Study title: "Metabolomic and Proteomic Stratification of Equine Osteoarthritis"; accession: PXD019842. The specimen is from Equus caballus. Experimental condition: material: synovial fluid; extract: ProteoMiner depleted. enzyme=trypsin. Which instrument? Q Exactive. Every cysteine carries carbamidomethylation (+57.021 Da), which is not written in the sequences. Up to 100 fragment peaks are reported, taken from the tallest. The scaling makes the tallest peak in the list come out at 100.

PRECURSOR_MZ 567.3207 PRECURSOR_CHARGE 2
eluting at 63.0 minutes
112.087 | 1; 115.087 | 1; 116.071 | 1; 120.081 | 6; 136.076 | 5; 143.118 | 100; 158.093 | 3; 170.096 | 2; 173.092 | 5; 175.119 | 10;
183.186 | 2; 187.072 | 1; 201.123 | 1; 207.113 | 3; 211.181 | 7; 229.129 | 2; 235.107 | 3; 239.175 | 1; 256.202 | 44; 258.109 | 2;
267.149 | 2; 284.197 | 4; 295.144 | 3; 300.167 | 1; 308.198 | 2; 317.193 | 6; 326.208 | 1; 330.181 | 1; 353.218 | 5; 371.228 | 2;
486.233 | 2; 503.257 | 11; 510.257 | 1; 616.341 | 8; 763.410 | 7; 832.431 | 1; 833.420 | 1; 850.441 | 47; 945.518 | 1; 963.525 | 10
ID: GLLSFLGEAAR
Chance of being right: 99%
PTMs: none
Molecular formula: C51H84N14O15
Calculated monoisotopic mass: 1132.6241 Da
Error: +2.5 ppm
Cleavages seen: 7 of 10
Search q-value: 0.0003
Residues the ladder does not order: G1-L2, G7-E8
Matched peaks: 175.119: y1; 317.193: y3; 503.257: y5; 616.341: y6; 763.410: y7; 850.441: y8; 963.525: y9; 284.197: b3; 371.228: b4; 158.093: y1-NH3; 229.129: y2-NH3; 300.167: y3-NH3; 486.233: y5-NH3; 832.431: y8-H2O; 833.420: y8-NH3; 945.518: y9-H2O; 353.218: b4-H2O; 143.118: a2; 256.202: a3; 187.072: int GE; 201.123: int LS; 207.113: int SF-CO; 235.107: int SF; 258.109: int GEA; 112.087: Imm-R-NH3; 120.081: Imm-F